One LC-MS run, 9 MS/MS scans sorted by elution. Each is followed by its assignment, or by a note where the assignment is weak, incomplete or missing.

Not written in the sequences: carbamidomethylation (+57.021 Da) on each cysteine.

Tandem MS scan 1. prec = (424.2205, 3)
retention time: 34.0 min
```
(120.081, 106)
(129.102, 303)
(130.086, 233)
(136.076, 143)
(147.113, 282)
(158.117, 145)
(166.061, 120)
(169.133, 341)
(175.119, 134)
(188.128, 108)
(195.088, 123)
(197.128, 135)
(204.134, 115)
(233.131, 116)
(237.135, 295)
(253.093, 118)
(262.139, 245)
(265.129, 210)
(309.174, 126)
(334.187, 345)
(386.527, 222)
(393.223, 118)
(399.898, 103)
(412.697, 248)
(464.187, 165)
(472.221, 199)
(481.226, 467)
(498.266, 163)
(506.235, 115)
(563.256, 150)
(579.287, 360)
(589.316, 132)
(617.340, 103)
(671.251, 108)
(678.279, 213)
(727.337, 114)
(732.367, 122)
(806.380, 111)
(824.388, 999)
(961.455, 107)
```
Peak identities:
- y1-18, 129.102
- y1-17, 130.086
- y1, 147.113
- internal PV-28, 169.133
- internal PV, 197.128
- internal VH, 237.135
- internal DH, 253.093
- y2, 262.139
- internal PVH, 334.187
- y10^3, 386.527
- y7^2, 412.697
- internal HPND, 464.187
- y8-18^2, 472.221
- y8^2, 481.226
- y4, 498.266
- internal PNDHV, 563.256
- y10^2, 579.287
- internal PNDHVN(deam), 678.279
- y6, 727.337
- y7-18, 806.380
- y7, 824.388
- y8, 961.455
ID: IPVHPNDHVN(deam)K 99%
Explained intensity: 72%; Cleavages seen: 7 of 10; Neutral mass: 1269.640 Da; Stretches of unproven order: P2-V3, N6-D7, H8-V9

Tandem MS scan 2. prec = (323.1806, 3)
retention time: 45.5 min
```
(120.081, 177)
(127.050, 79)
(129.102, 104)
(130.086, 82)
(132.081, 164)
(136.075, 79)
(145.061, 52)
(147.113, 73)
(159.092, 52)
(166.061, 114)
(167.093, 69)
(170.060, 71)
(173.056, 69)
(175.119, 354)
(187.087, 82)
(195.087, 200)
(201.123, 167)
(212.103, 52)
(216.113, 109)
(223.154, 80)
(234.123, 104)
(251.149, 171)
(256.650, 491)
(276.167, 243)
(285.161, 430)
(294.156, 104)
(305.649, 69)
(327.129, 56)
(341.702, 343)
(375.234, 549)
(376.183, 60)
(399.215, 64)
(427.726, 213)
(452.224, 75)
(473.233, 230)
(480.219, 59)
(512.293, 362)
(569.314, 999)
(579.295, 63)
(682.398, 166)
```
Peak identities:
- internal GD-28, 145.061
- internal GH-28, 167.093
- internal GD, 173.056
- y1, 175.119
- internal GH, 195.087
- internal VT, 201.123
- y4^2, 256.650
- y2, 276.167
- y5^2, 285.161
- internal GHV, 294.156
- y6^2, 341.702
- y3, 375.234
- y7^2, 399.215
- y8^2, 427.726
- y4, 512.293
- y5, 569.314
- y6, 682.398
ID: IGDLGHVTR 99%
Explained intensity: 69%; Cleavages seen: 8 of 8; Neutral mass: 966.520 Da; Stretches of unproven order: none

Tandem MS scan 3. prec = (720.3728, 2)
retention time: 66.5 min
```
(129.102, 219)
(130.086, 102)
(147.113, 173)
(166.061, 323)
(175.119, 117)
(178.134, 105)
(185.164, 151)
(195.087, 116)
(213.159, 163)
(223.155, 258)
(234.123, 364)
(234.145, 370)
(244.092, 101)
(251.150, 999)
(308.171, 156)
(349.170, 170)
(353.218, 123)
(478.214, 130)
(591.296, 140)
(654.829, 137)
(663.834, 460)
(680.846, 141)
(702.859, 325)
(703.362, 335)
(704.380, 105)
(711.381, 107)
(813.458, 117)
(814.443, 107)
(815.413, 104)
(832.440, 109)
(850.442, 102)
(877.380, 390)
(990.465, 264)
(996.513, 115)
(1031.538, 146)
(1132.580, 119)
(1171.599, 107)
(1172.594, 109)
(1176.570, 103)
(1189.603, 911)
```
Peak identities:
- y1-18, 129.102
- y1-17, 130.086
- y1, 147.113
- internal HG, 195.087
- a2, 223.155
- y2, 234.145
- b2, 251.150
- b3, 308.171
- y3, 349.170
- y4, 478.214
- y5, 591.296
- y12-18^2, 654.829
- y12^2, 663.834
- y6, 704.380
- y7-17, 815.413
- y7, 832.440
- y9, 1031.538
- y10, 1132.580
- y11-18, 1171.599
- y11-18 iso1, 1172.594
- y11, 1189.603
ID: LHGTAQQLLQ(deam)DSK 99%
Explained intensity: 59%; Cleavages seen: 11 of 12; Neutral mass: 1438.731 Da; Stretches of unproven order: A5-Q6

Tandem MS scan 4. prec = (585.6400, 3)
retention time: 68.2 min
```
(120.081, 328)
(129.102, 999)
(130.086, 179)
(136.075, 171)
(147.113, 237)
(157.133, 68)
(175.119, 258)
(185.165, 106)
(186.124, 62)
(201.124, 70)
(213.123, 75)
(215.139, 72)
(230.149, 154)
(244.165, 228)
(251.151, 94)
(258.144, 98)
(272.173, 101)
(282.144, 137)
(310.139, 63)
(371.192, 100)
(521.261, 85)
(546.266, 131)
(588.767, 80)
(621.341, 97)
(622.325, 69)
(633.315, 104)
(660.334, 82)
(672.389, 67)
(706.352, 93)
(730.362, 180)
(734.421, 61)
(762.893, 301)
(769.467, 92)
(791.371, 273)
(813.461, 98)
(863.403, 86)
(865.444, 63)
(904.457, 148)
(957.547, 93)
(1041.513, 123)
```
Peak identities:
- y1-18, 129.102
- y1-17, 130.086
- y1, 147.113
- b2-17, 213.123
- b2, 230.149
- y2-17, 258.144
- internal LEQ, 371.192
- y8^2, 521.261
- y10-17^2, 633.315
- y5, 660.334
- y11^2, 706.352
- y12^2, 762.893
- y6, 791.371
- y7, 904.457
- y8, 1041.513
ID: TKLEQLHIMQEQQK via the M+1 peak 85%; else TKLEQ(deam)LHIMQEQQK 5%
The extra dalton could be deamidation or an isotope peak.
Explained intensity: 52%; Cleavages seen: 7 of 13; Neutral mass: 1753.898 Da (M+1 peak); Stretches of unproven order: T1-K2, E4-L6, Q10-Q13

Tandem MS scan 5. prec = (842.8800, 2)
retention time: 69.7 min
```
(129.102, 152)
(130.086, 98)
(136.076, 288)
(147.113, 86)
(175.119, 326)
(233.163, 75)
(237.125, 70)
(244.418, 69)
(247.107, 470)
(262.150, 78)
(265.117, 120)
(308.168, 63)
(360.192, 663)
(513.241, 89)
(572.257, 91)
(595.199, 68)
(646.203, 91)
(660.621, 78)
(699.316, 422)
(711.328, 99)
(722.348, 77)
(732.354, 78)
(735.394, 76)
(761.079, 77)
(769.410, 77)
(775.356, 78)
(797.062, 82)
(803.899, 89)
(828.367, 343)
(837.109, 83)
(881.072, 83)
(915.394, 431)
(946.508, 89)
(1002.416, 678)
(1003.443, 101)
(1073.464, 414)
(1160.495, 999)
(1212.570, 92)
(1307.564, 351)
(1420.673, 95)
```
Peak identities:
- immonium Y, 136.076
- y1, 175.119
- a2, 237.125
- b2-18, 247.107
- y2, 262.150
- b2, 265.117
- b3-18, 360.192
- y6, 699.316
- y7, 828.367
- y8, 915.394
- y9, 1002.416
- y10, 1073.464
- y11, 1160.495
- y12, 1307.564
- y13, 1420.673
ID: YTLFSASSEGQ(deam)NHSR 60%; else YTLFSASSEGQN(deam)HSR 40%
Localization is not certain.
Neutral mass: 1683.745 Da

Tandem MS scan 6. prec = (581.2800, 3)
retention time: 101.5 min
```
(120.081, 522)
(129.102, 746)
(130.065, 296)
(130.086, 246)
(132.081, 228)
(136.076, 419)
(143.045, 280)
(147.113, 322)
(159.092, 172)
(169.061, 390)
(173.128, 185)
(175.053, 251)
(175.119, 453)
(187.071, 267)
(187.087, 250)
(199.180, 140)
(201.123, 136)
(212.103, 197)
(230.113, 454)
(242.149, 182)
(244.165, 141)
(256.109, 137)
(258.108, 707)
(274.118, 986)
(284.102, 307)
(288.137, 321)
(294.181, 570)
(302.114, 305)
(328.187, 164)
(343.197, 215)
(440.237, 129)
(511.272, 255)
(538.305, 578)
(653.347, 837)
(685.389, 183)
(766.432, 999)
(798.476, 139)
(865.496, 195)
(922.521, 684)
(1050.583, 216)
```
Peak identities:
- immonium W, 159.092
- y1, 175.119
- a2, 274.118
- b2-18, 284.102
- b2, 302.114
- y3, 440.237
- y4, 511.272
- y6, 653.347
- y7, 766.432
- y8, 865.496
- y9, 922.521
- y10, 1050.583
ID: DWSSGSAQGVIAAAQHR via the M+1 peak 85%
Explained intensity: 39%; Cleavages seen: 9 of 16; Neutral mass: 1740.818 Da (M+1 peak); Stretches of unproven order: D1-W2, S3-A7, Q15-H16

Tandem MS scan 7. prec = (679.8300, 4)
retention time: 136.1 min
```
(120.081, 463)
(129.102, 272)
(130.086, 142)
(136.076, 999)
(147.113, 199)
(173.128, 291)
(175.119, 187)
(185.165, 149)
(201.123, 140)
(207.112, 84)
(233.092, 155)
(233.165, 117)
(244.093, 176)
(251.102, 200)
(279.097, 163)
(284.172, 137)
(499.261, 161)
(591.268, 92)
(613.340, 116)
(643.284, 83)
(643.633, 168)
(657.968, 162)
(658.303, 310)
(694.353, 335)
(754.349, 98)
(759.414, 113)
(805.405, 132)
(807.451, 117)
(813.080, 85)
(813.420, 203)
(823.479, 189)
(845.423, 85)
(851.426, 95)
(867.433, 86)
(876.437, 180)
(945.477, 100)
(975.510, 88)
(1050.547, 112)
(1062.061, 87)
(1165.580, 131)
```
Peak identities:
- immonium F, 120.081
- y1-18, 129.102
- y1-17, 130.086
- immonium Y, 136.076
- y1, 147.113
- internal LS-28, 173.128
- internal LS, 201.123
- a2, 251.102
- b2, 279.097
- y2, 284.172
- y4, 499.261
- y12^2, 694.353
- y6, 759.414
- y21^3, 813.420
- y8, 945.477
- y18^2, 1062.061
ID: YDDQ(deam)AWARPPKPPTFGEFLSQHK 80%; else YDDQAWARPPKPPTFGEFLSQHK via the M+1 peak 10%
The extra dalton could be deamidation or an isotope peak.
Neutral mass: 2715.291 Da

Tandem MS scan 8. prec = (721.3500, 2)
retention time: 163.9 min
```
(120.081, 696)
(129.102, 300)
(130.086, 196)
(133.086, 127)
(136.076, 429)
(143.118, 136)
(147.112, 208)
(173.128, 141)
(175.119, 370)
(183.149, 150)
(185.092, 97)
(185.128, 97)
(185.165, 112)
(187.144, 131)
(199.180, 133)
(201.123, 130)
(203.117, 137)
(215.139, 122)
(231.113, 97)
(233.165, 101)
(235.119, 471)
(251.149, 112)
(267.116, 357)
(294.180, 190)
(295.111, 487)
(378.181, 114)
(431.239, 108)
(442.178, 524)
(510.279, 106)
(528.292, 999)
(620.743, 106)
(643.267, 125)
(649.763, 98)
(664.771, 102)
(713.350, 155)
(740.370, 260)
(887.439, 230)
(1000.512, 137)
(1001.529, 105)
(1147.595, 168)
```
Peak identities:
- immonium F, 120.081
- y1-18, 129.102
- y1-17, 130.086
- y1, 147.112
- b2-64, 231.113
- internal PH, 235.119
- a2, 267.116
- y2, 294.180
- b2, 295.111
- b3-64, 378.181
- y3, 431.239
- b3, 442.178
- y4-18, 510.279
- y4, 528.292
- y6, 740.370
- y7, 887.439
- y9, 1147.595
ID: M(ox)FFLFPDPHFK 99%
Explained intensity: 62%; Cleavages seen: 8 of 10; Neutral mass: 1440.685 Da; Stretches of unproven order: M1-F2, P6-D7

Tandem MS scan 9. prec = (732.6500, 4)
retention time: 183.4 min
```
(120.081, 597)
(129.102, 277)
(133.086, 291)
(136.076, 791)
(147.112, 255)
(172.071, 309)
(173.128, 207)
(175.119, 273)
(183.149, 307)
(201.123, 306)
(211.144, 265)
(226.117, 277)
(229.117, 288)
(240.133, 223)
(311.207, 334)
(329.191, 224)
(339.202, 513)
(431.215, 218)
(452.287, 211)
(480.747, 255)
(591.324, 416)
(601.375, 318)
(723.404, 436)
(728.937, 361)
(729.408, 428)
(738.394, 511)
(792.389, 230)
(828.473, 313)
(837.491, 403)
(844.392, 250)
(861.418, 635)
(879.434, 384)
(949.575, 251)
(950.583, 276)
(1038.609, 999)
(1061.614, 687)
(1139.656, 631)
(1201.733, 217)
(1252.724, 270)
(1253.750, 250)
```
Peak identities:
- immonium F, 120.081
- y1-18, 129.102
- y1, 147.112
- internal PAG, 226.117
- internal PAGL, 339.202
- b8-18^2, 431.215
- internal PAGLI, 452.287
- b9-18^2, 480.747
- y6, 729.408
- b7, 792.389
- y7, 828.473
- y16-18^2, 837.491
- b8-18, 861.418
- b8, 879.434
- y9, 1038.609
- y10, 1139.656
- y11, 1252.724
ID: QNHVVDVSVAVSTPAGLITPIVFNAHIK via the M+1 peak 75%; else QN(deam)HVVDVSVAVSTPAGLITPIVFNAHIK 15%
The extra dalton could be deamidation or an isotope peak.
Neutral mass: 2926.571 Da (M+1 peak)

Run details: Sampled organism(s): Homo sapiens. Proteolysis was carried out with trypsin. How were the ions fragmented? By HCD.